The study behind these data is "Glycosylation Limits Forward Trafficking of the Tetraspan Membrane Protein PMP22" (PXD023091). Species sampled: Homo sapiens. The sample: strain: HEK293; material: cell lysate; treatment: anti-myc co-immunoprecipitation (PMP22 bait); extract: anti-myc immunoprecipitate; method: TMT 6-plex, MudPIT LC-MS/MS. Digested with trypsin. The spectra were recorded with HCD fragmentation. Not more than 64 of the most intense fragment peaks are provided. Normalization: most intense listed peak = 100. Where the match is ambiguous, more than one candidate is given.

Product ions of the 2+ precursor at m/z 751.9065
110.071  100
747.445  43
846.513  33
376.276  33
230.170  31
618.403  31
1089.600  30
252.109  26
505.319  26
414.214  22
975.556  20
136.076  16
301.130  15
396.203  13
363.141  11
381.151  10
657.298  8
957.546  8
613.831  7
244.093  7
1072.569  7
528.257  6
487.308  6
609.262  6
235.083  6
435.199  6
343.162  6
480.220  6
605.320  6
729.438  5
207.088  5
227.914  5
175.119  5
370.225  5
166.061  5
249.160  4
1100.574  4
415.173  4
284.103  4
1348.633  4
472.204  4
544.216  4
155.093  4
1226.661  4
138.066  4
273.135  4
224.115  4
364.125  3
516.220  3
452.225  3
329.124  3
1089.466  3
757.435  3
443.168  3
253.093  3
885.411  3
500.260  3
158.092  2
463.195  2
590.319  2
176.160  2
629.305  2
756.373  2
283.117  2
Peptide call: LYHNEVEIEK[TMT6plex] 99%
Formula: C65[13C]4H108N15[15N]O21
Monoisotopic mass: 1501.7979 Da
Precursor mass error: +0.3 ppm
Intensity explained: 85%
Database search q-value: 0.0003
Taxon: Homo sapiens
Stretches of unproven order: L1-Y2
Assigned peaks: 110.071 [immonium H], 136.076 [immonium Y], 224.115 [internal-HN-CO], 230.170 [whole tag], 244.093 [internal-NE], 249.160 [a2], 252.109 [internal-HN], 273.135 [internal-YH-CO], 301.130 [internal-YH], 343.162 [internal-NEV], 363.141 [internal-HNE-H2O], 376.276 [y1], 381.151 [internal-HNE], 396.203 [b3-H2O], 414.214 [b3], 415.173 [internal-YHN], 472.204 [internal-NEVE], 480.220 [internal-HNEV], 487.308 [y2-H2O], 500.260 [a4], 505.319 [y2], 528.257 [b4], 544.216 [internal-YHNE], 605.320 [y8-NH3^2+], 613.831 [y8^2+], 618.403 [y3], 629.305 [a5], 657.298 [b5], 729.438 [y4-H2O], 747.445 [y4], 756.373 [b6], 846.513 [y5], 885.411 [b7], 957.546 [y6-H2O], 975.556 [y6], 1072.569 [y7-NH3], 1089.600 [y7], 1226.661 [y8]